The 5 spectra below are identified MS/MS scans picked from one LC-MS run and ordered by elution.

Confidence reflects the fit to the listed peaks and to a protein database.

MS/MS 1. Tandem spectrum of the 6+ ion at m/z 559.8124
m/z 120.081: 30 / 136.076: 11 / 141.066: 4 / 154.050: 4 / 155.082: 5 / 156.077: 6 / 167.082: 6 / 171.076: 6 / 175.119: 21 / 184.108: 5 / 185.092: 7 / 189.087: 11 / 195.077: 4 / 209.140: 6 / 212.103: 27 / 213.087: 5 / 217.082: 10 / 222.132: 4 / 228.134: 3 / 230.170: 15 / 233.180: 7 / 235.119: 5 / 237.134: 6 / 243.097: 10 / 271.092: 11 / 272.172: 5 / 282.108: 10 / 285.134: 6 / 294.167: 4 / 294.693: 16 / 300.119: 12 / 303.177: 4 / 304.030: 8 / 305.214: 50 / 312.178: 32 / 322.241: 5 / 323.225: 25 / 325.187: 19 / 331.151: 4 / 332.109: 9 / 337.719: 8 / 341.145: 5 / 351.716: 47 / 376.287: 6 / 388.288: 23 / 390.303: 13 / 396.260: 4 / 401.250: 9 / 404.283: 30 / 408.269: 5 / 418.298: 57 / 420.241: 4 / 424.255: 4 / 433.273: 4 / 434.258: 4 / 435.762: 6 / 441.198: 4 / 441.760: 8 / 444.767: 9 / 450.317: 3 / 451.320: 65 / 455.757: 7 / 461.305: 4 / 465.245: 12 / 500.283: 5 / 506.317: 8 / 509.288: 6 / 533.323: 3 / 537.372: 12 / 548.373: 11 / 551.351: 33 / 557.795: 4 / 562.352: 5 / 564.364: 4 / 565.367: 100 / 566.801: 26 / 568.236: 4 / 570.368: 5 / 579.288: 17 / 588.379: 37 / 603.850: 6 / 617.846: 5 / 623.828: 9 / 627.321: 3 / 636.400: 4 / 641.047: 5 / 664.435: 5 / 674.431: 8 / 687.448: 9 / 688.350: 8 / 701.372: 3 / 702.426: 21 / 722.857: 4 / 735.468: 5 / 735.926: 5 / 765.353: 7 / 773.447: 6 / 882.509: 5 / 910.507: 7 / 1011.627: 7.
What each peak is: 565.367 -> b2+ | 451.320 -> y1+ | 418.298 -> b1+ | 305.214 -> tag ion | 351.716 -> b3++ | 588.379 -> y2+ | 120.081 -> immonium F | 212.103 -> PN internal | 566.801 -> b7++ | 702.426 -> b3+ | 325.187 -> PNL internal | 294.693 -> y2++ | 390.303 -> a1+ | 537.372 -> a2+ | 300.119 -> DPS internal | 189.087 -> SE-CO internal | 217.082 -> SE internal | 282.108 -> DPS-H2O internal | 444.767 -> b5++ | 332.109 -> SED internal | 687.448 -> y3+ | 401.250 -> b4++ | 506.317 -> y6++ | 674.431 -> a3+ | 185.092 -> PS internal | 1011.627 -> y6+ | 910.507 -> PNEK(tmtpro)H internal | 209.140 -> HV-CO internal | 167.082 -> PS-H2O internal | 285.134 -> FH internal | 509.288 -> b6++ | 435.762 -> b5-H2O++ | 237.134 -> HV internal | 773.447 -> PNEK(tmtpro) internal | 213.087 -> DP internal | 341.145 -> PNE internal | 641.047 -> y11+++ | 570.368 -> y2-H2O+ | 500.283 -> b6-H2O++ | 184.108 -> PN-CO internal | 562.352 -> EK(tmtpro) internal | 235.119 -> HP internal | 557.795 -> b7-H2O++ | 424.255 -> PNLV internal | 228.134 -> NL internal
Assignment: (tmtpro)-LFHVSEDPSDPNEK(tmtpro)HPNLVHK(tmtpro) selected as M+2 (very strong, 98%)
Formula: C132[13C]21H238N34[15N]6O43; Neutral mass: 3352.831 Da (M+2 peak)

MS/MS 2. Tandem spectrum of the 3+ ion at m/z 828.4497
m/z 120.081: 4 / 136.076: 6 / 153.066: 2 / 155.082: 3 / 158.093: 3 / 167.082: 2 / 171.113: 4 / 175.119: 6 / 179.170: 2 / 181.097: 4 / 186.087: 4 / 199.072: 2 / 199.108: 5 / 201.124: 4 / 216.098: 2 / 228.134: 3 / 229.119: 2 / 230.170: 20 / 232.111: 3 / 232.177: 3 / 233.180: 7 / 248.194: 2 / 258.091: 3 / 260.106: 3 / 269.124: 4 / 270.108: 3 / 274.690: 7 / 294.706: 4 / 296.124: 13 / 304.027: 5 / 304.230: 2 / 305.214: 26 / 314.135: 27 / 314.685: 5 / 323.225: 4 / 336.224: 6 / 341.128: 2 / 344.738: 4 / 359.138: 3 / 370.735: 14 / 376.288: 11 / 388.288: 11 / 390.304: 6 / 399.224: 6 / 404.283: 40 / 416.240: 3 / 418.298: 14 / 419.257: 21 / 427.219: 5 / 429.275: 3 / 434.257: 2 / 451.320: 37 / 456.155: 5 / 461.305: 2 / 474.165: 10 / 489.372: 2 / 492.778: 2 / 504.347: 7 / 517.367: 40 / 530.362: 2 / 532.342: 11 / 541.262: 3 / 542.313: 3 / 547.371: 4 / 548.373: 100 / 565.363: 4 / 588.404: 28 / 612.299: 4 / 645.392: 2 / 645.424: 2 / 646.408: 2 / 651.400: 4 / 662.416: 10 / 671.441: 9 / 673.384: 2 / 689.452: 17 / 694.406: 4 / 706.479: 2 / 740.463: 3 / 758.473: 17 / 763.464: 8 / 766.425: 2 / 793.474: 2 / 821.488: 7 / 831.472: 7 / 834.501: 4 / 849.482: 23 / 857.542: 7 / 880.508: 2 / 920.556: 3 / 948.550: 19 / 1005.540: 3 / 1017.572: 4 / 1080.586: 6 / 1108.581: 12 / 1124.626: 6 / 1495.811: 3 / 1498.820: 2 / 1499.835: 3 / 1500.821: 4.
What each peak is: 548.373 -> y2+ | 404.283 -> b1+ | 517.367 -> b2+ | 451.320 -> y1+ | 588.404 -> b3+ | 314.135 -> PTD internal | 305.214 -> tag ion | 849.482 -> b5+ | 948.550 -> b6+ | 689.452 -> b4+ | 296.124 -> PTD-H2O internal | 1108.581 -> b7+ | 376.288 -> a1+ | 474.165 -> C(cam)PTD internal | 662.416 -> y3+ | 671.441 -> b4-H2O+ | 763.464 -> y4+ | 831.472 -> b5-H2O+ | 274.690 -> y2++ | 821.488 -> a5+ | 1080.586 -> a7+ | 427.219 -> PTDI internal | 199.108 -> PT internal | 171.113 -> PT-CO internal | 181.097 -> PT-H2O internal | 834.501 -> y5+ | 201.124 -> DI-CO internal | 186.087 -> NA internal | 612.299 -> PTDINA internal | 541.262 -> PTDIN internal | 158.093 -> NA-CO internal | 920.556 -> a6+ | 260.106 -> C(cam)V internal | 359.138 -> C(cam)PT internal | 258.091 -> C(cam)P internal | 232.111 -> C(cam)V-CO internal | 228.134 -> IN internal | 489.372 -> a2+ | 645.392 -> y3-NH3+ | 341.128 -> C(cam)PT-H2O internal | 216.098 -> TN internal | 229.119 -> DI internal | 530.362 -> y2-H2O+
Assignment: (tmtpro)-VIATC(cam)VC(cam)PTDINATNPK(tmtpro) selected as M+1 (very strong, 98%)
Formula: C94[13C]14H182N24[15N]4O33S2; Neutral mass: 2482.327 Da (M+1 peak)

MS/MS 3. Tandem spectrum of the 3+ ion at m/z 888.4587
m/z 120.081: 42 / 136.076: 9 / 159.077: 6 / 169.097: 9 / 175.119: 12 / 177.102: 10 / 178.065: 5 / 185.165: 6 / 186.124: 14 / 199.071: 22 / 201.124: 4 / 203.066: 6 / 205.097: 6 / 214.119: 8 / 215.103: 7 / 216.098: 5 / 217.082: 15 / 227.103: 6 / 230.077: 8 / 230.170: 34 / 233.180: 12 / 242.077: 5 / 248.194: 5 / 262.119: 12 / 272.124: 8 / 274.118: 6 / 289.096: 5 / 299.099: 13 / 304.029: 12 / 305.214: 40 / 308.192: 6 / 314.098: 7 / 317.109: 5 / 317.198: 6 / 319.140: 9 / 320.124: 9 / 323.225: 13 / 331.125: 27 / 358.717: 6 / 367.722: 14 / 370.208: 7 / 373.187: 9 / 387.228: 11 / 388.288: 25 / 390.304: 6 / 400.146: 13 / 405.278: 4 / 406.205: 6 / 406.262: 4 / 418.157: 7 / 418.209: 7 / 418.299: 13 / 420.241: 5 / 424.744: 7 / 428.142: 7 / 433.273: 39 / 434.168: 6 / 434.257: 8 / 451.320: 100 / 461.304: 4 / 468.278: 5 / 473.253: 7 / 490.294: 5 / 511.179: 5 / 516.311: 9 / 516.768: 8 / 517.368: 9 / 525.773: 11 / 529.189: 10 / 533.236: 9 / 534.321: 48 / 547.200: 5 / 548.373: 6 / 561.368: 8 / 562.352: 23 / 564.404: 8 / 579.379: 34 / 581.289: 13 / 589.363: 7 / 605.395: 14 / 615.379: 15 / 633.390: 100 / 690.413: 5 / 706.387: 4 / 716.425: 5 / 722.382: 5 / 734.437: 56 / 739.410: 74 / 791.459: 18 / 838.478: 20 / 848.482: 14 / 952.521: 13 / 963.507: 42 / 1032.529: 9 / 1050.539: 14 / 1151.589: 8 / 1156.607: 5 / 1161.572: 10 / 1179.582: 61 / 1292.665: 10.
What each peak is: 451.320 -> y1+ | 633.390 -> b3+ | 739.410 -> y3+ | 1179.582 -> b9+ | 734.437 -> b4+ | 534.321 -> b2+ | 963.507 -> b7+ | 120.081 -> immonium F | 305.214 -> tag ion | 433.273 -> b1+ | 579.379 -> y2+ | 331.125 -> TGGD internal | 562.352 -> y2-NH3+ | 199.071 -> SE-H2O internal | 838.478 -> y4+ | 791.459 -> b5+ | 217.082 -> SE internal | 615.379 -> b3-H2O+ | 1050.539 -> b8+ | 186.124 -> NV-CO internal | 848.482 -> b6+ | 605.395 -> a3+ | 952.521 -> y5+ | 262.119 -> FN internal | 1161.572 -> b9-H2O+ | 177.102 -> GF-CO internal | 1292.665 -> b10+ | 516.311 -> b2-H2O+ | 319.140 -> GFN internal | 320.124 -> DGF internal | 1032.529 -> b8-H2O+ | 230.077 -> GGD internal | 1151.589 -> a9+ | 272.124 -> VDG internal | 561.368 -> y2-H2O+ | 214.119 -> NV internal | 370.208 -> y3++ | 215.103 -> VD internal | 418.209 -> GFNV internal | 434.168 -> DGFN internal | 203.066 -> DS internal | 159.077 -> TG internal | 205.097 -> GF internal | 289.096 -> C(cam)Q internal | 716.425 -> b4-H2O+ | 317.109 -> GGDS internal | 722.382 -> y3-NH3+ | 216.098 -> TGG internal | 1156.607 -> y7+ | 405.278 -> a1+ | 201.124 -> TV internal
Assignment: (tmtpro)-QTVTGGDSEIVDGFNVC(cam)QK(tmtpro) selected as M+1 (very strong, 99%)
Formula: C101[13C]14H186N26[15N]4O39S; Neutral mass: 2662.354 Da (M+1 peak)

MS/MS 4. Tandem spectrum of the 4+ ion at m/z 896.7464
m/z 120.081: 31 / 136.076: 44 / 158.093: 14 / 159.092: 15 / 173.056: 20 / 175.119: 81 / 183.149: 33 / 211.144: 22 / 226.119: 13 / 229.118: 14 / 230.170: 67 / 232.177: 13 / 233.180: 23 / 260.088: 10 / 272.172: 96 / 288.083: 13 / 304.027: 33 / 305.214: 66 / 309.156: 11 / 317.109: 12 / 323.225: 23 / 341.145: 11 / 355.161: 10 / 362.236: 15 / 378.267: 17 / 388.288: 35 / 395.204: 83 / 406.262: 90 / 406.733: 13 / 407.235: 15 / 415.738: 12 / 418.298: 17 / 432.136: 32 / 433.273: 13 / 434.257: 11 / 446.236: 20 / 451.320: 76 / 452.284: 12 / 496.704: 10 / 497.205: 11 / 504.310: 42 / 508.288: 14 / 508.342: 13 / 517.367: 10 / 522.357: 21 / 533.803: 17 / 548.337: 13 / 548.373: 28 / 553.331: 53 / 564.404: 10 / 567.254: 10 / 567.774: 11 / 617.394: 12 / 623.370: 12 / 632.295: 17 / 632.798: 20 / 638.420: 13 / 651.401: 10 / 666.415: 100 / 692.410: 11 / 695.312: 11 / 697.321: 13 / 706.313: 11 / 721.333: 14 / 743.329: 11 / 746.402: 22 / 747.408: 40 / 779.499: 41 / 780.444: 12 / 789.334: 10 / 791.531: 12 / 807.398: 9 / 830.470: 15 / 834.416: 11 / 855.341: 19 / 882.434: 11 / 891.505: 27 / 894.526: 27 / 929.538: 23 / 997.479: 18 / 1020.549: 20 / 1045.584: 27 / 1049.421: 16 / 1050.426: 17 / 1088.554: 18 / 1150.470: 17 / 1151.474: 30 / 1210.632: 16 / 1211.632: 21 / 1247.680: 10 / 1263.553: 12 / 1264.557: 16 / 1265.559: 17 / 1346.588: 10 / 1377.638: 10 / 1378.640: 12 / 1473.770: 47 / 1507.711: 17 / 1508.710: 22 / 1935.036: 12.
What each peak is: 406.262 -> b1+ | 175.119 -> y1+ | 305.214 -> tag ion | 1473.770 -> y13+ | 747.408 -> b8++ | 120.081 -> immonium F | 891.505 -> y8+ | 1045.584 -> y16++ | 746.402 -> b4+ | 1020.549 -> y9+ | 378.267 -> a1+ | 158.093 -> y1-NH3+ | 508.288 -> y4+ | 692.410 -> y6+ | 1247.680 -> y11+
Assignment: (tmtpro)-TPQDAEK(tmtpro)DPSK(tmtpro)PEQVEAQALSVFR selected as M+1 (strong, 90%)
Formula: C139[13C]21H259N35[15N]6O50; Neutral mass: 3582.956 Da (M+1 peak)

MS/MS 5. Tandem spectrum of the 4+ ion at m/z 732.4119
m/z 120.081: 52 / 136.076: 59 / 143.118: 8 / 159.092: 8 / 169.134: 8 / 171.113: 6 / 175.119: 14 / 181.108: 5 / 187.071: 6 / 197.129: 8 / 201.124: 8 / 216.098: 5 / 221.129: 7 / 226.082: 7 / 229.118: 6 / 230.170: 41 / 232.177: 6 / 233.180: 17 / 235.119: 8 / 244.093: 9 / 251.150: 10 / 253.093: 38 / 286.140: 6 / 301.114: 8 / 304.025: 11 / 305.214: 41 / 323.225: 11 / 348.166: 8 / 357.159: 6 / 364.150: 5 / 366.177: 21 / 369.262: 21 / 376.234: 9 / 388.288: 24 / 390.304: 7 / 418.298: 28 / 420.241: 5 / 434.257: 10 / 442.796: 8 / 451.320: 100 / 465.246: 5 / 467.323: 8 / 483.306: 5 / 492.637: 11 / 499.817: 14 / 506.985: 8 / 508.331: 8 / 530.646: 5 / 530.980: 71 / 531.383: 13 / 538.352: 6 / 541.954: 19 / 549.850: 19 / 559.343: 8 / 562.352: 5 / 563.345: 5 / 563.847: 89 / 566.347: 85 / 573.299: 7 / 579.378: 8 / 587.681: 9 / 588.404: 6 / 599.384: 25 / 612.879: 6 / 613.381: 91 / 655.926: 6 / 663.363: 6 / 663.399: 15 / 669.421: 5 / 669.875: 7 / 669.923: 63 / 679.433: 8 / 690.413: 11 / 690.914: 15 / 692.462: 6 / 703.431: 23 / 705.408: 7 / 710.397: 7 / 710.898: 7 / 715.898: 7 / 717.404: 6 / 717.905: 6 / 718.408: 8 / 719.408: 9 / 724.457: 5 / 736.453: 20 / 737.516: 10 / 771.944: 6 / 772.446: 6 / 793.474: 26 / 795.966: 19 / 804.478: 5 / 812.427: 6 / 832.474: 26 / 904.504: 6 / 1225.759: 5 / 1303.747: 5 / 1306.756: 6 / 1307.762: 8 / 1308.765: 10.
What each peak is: 451.320 -> y1+ | 613.381 -> b5++ | 563.847 -> b4++ | 566.347 -> y2+ | 530.980 -> b8+++ | 669.923 -> b6++ | 120.081 -> immonium F | 305.214 -> tag ion | 253.093 -> HD internal | 793.474 -> y5+ | 366.177 -> LHD internal | 369.262 -> b1++ | 736.453 -> y4+ | 795.966 -> b8++ | 499.817 -> b3++ | 492.637 -> b7+++ | 737.516 -> b1+ | 251.150 -> LH internal | 244.093 -> EN internal | 587.681 -> b10+++ | 442.796 -> b2++ | 143.118 -> IG-CO internal | 679.433 -> y3+ | 301.114 -> GEN internal | 201.124 -> DI-CO internal | 226.082 -> EN-H2O internal | 286.140 -> DIG internal | 187.071 -> GE internal | 171.113 -> IG internal | 904.504 -> y6-H2O+ | 229.118 -> DI internal | 465.246 -> VLHD internal | 216.098 -> EN-CO internal | 1225.759 -> b5+
Assignment: (tmtpro)-K(tmtpro)FNQVLHDIGENEGGIDK(tmtpro) selected as M+1 (very strong, 98%)
Formula: C111[13C]21H212N28[15N]6O39; Neutral mass: 2925.618 Da (M+1 peak)

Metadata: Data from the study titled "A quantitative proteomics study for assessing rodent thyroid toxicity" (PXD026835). Sample species: Rattus norvegicus. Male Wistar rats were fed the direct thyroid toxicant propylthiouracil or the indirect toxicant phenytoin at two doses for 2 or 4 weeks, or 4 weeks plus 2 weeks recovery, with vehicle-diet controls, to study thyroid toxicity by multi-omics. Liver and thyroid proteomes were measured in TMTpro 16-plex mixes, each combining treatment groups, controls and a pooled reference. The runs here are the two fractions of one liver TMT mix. Conditions of this sample: strain: Wistar (RjHan:WI), male; material: liver; fraction: 2. Protease used: trypsin. Fragmentation by HCD; spectra measured on Q Exactive HF.